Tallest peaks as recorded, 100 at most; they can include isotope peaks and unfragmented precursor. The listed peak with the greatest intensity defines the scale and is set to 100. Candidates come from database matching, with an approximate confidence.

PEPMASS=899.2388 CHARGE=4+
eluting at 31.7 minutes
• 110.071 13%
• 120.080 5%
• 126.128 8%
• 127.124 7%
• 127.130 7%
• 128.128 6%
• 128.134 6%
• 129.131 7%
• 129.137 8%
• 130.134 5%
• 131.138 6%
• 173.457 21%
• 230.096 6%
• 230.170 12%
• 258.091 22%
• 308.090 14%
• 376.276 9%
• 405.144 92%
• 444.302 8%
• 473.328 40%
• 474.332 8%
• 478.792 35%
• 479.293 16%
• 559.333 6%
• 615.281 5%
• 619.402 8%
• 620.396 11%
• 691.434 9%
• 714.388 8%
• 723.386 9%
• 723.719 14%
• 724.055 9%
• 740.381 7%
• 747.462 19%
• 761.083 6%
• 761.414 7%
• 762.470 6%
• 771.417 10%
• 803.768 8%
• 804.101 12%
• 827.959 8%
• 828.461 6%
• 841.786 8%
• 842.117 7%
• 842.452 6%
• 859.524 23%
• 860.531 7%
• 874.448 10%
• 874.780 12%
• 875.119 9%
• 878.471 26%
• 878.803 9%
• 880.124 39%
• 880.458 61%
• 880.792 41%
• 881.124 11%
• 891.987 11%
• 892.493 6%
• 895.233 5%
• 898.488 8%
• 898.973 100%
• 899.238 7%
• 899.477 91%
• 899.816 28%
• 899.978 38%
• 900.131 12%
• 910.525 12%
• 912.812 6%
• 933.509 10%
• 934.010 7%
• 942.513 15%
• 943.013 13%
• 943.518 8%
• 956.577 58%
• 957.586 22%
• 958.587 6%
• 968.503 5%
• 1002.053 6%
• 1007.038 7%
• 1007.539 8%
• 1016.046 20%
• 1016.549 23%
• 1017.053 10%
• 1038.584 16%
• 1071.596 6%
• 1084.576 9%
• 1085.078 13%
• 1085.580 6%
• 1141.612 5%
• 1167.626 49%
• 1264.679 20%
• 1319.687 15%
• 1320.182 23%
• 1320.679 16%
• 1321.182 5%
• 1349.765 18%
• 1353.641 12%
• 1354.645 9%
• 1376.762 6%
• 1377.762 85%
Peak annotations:
- y1, 376.276
- y2, 473.328
- y3, 620.396
- y4, 691.434
- y5, 762.470
- y6, 859.524
- y7, 956.577
- y7++, 478.792
- y8, 1071.596
- b4, 740.381
- b9++, 771.417
- b10++, 827.959
- b11++, 891.987
- b12++, 942.513
- b13++, 1016.046
- b14++, 1084.576
- b14+++, 723.386
- b15+++, 761.083
- b16+++, 803.768
- b17+++, 841.786
- b18++, 1319.687
- b18+++, 880.124
- y9-H2O, 1167.626
- b12-H2O++, 933.509
- b13-H2O++, 1007.038
- precursor++++, 899.238
- H immonium, 110.071
- F immonium, 120.080
- intact tag, 230.170
- reporter ion, 126.128
- reporter ion, 127.124
- reporter ion, 127.130
- reporter ion, 128.128
- reporter ion, 128.134
- reporter ion, 129.131
- reporter ion, 129.137
- reporter ion, 130.134
- reporter ion, 131.138
- y2 isotope, 474.332
- y7++ isotope, 479.293
- b14+++ isotope, 723.719
- b14+++ 2nd isotope, 724.055
- b15+++ isotope, 761.414
- b16+++ isotope, 804.101
- b10++ isotope, 828.461
- b17+++ isotope, 842.117
- b17+++ 2nd isotope, 842.452
- y6 isotope, 860.531
- b18+++ isotope, 880.458
- b18+++ 2nd isotope, 880.792
- b18+++ 3rd isotope, 881.124
- b11++ isotope, 892.493
- b12-H2O++ isotope, 934.010
- b12++ isotope, 943.013
- b12++ 2nd isotope, 943.518
- y7 isotope, 957.586
- y7 2nd isotope, 958.587
- b13-H2O++ isotope, 1007.539
- b13++ isotope, 1016.549
- b13++ 2nd isotope, 1017.053
- b14++ isotope, 1085.078
- b14++ 2nd isotope, 1085.580
- b18++ isotope, 1320.182
- b18++ 2nd isotope, 1320.679
- b18++ 3rd isotope, 1321.182
Match: [TMT6plex]-FTFDVEK[TMT6plex]SEIQTFHLQNDPPAAFPK[TMT6plex]
Estimated probability: 99%
Alternatives: none close
Modified residues: a TMT 6/10/11-plex tag on the N-terminus, a TMT 6/10/11-plex tag on K7 and a TMT 6/10/11-plex tag on K25; Elemental formula: C159[13C]12H256N35[15N]3O46; Precursor mass error: +2.4 ppm; Explained intensity: 54%; Protein match: Sperm-associated antigen 4 protein (SPAG4, Q9NPE6); Residues: 374-398; Protein's organism: Homo sapiens; Precursor neutral mass: 3592.926 Da

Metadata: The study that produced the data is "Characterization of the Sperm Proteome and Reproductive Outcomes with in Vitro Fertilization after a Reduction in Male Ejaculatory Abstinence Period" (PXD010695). The analysed material came from Homo sapiens. Recorded for this sample: material: sperm from semen; clinical group: normal. The protease here was trypsin. How were the spectra acquired? On Orbitrap Fusion, using HCD.